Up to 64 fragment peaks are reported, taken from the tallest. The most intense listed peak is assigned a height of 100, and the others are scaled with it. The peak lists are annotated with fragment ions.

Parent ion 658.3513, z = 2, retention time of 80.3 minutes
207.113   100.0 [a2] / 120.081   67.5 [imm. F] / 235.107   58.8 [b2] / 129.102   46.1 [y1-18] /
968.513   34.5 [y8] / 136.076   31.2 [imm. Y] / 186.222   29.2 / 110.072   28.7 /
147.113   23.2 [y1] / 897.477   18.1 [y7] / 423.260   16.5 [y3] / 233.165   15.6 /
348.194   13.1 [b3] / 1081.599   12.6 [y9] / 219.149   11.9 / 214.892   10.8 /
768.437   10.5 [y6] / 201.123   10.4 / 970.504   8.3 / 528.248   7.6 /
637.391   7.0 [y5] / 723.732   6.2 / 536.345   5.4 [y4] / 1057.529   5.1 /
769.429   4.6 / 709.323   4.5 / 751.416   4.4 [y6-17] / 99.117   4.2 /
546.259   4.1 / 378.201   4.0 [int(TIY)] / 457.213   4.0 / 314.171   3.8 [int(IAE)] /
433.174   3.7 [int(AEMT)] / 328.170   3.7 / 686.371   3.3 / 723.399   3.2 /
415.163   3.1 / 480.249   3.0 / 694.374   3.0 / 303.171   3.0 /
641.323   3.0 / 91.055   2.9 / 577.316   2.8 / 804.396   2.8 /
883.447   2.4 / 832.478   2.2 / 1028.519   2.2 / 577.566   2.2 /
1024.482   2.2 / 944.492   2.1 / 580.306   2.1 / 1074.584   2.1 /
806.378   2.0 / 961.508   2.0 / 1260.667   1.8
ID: SFIAEMTIYIK, probability 0.99
Modifications: none
Molecular formula: C62H98N12O17S
Share of listed intensity explained: 68%
Bond coverage: 8 of 10
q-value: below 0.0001
Taxon: Mus musculus

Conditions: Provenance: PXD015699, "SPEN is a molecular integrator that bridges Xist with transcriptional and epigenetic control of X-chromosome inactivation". Taxonomy: Mus musculus. Experimental condition: material: nuclear extract; extract: GFP-trap immunoprecipitate. Proteins were proteolysed with trypsin. Fragmentation was carried out by HCD, with Q Exactive HF-X as the instrument.